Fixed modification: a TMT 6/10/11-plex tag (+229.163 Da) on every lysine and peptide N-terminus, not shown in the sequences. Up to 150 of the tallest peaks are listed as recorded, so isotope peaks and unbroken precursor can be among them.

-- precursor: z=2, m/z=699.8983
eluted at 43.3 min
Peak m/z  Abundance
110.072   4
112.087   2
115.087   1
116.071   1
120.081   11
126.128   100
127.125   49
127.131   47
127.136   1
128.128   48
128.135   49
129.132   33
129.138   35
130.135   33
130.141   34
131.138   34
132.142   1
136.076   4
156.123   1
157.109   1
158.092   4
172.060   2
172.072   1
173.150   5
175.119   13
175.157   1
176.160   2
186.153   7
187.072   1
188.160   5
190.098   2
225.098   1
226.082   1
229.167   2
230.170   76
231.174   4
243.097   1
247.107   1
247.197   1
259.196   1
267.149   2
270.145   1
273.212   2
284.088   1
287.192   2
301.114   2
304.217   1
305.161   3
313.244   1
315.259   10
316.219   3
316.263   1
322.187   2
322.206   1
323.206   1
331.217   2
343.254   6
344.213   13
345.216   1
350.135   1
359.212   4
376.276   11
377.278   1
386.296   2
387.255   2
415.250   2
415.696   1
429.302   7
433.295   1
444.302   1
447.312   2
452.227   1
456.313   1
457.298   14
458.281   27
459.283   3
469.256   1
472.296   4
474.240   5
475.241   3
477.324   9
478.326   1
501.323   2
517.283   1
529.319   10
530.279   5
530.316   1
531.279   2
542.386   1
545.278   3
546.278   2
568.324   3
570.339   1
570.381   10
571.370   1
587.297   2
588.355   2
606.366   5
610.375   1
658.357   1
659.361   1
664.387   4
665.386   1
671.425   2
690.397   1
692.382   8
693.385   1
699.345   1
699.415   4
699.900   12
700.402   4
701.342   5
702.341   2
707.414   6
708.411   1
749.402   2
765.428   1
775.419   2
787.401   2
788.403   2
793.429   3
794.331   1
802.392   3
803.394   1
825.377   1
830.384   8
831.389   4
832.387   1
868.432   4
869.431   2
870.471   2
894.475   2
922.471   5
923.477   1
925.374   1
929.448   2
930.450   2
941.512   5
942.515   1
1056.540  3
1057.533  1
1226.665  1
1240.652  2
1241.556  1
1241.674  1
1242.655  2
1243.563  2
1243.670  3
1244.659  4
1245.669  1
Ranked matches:
- IDAYTETK (99%)
Modifications: only the fixed ones | Formula: C57[13C]8H105N11[15N]2O20 | Theoretical neutral mass: 1397.7808 Da | Precursor mass error: +0.9 ppm | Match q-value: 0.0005
Labelled peaks:
376.276: y1 +K
477.324: y2 +T
606.366: y3 +E
707.414: y4 +T
870.471: y5 +Y
941.512: y6 +A
1056.540: y7 +D
343.254: b1 +I
458.281: b2 +D
529.319: b3 +A
692.382: b4 +Y
793.429: b5 +T
922.471: b6 +E
588.355: y3-H2O
775.419: b5-H2O
315.259: a1
501.323: a3
664.387: a4
894.475: a6
699.900: p^2+
350.135: DAY internal
136.076: immonium Y
230.170: whole tag
126.128: reporter
127.125: reporter
127.131: reporter
127.136: reporter
128.128: reporter
128.135: reporter
129.132: reporter
129.138: reporter
130.135: reporter
130.141: reporter
131.138: reporter
132.142: reporter iso1
231.174: whole tag iso1
316.263: a1 iso1
377.278: y1 iso1
459.283: b2 iso1
478.326: y2 iso1
665.386: a4 iso1
693.385: b4 iso1
700.402: p^2+ iso1
923.477: b6 iso1
942.515: y6 iso1
Likely interfering peptide: GQDGNEVFFR (2+, m/z 699.36): y1 175.119, y2 322.187, b2 415.250, y3 469.256, b3 530.279, y4 568.324, b4 587.297, b5 701.342, b6 830.384, y7 868.432, b7 929.448

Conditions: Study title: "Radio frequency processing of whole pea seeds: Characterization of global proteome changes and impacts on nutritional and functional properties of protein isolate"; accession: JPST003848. The sample comes from Lathyrus oleraceus subsp. oleraceus. Yellow pea seeds were treated with radio frequency processing and the protein isolate was analysed by TMT-labelled global proteomics. Runs are fractions of two TMT plexes; the mixed conditions are labelled within each run. Experimental condition: material: seed protein isolate. The protease here was trypsin. Fragmentation: HCD; instrument: Q Exactive.